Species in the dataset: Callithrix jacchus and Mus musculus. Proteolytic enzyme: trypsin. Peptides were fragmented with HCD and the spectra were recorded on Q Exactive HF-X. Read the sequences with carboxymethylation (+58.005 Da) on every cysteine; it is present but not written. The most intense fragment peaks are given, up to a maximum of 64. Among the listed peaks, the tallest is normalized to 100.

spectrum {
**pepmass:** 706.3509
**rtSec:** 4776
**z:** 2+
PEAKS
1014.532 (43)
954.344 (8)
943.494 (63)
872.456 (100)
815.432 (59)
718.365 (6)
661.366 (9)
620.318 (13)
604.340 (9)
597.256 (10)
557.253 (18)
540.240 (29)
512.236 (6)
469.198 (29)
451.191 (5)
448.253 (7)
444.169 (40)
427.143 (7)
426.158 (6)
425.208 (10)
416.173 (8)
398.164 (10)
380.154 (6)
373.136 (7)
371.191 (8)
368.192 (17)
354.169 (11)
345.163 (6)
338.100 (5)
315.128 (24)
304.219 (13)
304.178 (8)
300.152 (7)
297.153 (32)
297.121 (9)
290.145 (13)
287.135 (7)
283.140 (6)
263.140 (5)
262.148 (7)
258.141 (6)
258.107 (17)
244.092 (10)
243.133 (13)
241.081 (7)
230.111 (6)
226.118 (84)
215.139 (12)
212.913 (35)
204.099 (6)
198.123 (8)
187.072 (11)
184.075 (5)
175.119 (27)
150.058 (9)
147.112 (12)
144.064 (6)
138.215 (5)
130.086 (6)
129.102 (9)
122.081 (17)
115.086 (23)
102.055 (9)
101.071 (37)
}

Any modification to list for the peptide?
None to report.

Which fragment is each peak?
101.071 (immonium Q) | 175.119 (y1) | 226.118 (internal AGP) | 262.148 (y2) | 283.140 (internal AGPG) | 297.153 (internal PQA) | 368.192 (internal PQAA) | 380.154 (b4-H2O) | 398.164 (b4) | 448.253 (y4) | 451.191 (b5-H2O) | 469.198 (b5) | 540.240 (b6) | 597.256 (b7) | 604.340 (y6) | 620.318 (y14++) | 661.366 (y7) | 815.432 (y9) | 872.456 (y10) | 943.494 (y11) | 1014.532 (y12)

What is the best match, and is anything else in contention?
GDPQAAGPGGGVSVSR, secure, 99%

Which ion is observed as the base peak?
What appears at m/z 872.456 is y10, namely the last 10 residues (GPGGGVSVSR), charge 1+.

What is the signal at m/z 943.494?
m/z 943.494 corresponds to y11, i.e. the last 11 residues (AGPGGGVSVSR), charge 1+.

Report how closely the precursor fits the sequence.
Calculated m/z: 706.3499; error: +1.5 ppm.

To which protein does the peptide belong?
Kelch repeat and BTB domain containing 11 (KBTBD11, A0A8I3XE73, Callithrix jacchus), residues 519 to 534.